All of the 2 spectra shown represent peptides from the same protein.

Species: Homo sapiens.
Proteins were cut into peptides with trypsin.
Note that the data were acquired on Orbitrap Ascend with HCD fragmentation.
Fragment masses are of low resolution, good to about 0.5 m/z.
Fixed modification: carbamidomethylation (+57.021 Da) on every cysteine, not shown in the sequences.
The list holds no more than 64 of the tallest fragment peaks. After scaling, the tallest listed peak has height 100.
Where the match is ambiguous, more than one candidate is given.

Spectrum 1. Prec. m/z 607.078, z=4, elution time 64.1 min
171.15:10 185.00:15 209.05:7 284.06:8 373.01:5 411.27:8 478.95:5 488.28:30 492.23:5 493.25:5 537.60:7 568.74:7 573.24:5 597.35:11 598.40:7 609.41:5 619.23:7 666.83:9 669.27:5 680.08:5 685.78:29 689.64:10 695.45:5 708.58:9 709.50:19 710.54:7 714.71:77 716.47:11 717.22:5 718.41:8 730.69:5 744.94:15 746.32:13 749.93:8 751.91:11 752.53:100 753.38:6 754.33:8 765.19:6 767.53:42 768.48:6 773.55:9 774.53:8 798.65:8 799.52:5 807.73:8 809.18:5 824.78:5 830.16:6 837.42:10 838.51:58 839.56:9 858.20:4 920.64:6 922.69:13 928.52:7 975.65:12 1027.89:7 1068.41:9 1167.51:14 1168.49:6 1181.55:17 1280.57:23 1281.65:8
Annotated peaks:
- y1 +R(+10.01), 185.00
- y3 +LL, 411.27
- y5 +GE, 597.35
- y7 +GL, 767.53
- y8 +A, 838.51
- y9 +H, 975.65
- y9^2, 488.28
- y12^2 +EEV, 666.83
- y14^2 +R(+10.01)D, 807.73
- y18^3, 685.78
- y19^3 +S, 714.71
- y20^3 +L, 752.53
- b2 +AV, 171.15
- b3 +L, 284.06
- b15^2, 830.16
- y7 M+1, 768.48
- y8 M+1, 839.56
Candidates:
- AVLSAEQLR(+10.01)DEEVHAGLGELLR(+10.01) (near certain, 99%)

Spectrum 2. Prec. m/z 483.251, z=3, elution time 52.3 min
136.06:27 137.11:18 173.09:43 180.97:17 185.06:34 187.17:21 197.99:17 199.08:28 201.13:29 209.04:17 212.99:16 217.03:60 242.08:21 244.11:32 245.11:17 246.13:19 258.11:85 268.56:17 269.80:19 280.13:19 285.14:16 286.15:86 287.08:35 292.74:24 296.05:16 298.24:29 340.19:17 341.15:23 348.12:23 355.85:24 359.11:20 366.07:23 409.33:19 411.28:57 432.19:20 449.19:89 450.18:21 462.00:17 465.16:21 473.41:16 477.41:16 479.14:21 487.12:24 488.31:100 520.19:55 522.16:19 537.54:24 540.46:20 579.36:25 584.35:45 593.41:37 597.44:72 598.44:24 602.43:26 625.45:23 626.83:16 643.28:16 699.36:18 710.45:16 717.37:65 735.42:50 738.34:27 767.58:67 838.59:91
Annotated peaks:
- y1 +R(+10.01), 185.06
- y2 +L, 298.24
- y3 +L, 411.28
- y4 +E, 540.46
- y5 +G, 597.44
- y6 +L, 710.45
- y6^2, 355.85
- y7 +G, 767.58
- y8 +A, 838.59
- y9^2 +H, 488.31
- y11^2 +EV, 602.43
- b4, 473.41
- b6^2 +HA, 341.15
- b7 +G, 738.34
- y5-18, 579.36
- a2, 217.03
- prec-18^3, 477.41
- y5 M+1, 598.44
Candidates:
- DEEVHAGLGELLR(+10.01) (near certain, 99%)

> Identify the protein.
Serpin H1 (SERPINH1, P50454).

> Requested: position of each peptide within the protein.
AVLSAEQLRDEEVHAGLGELLR (95-116), DEEVHAGLGELLR (104-116).

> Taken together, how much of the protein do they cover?
5%, that is 22 of 418 residues.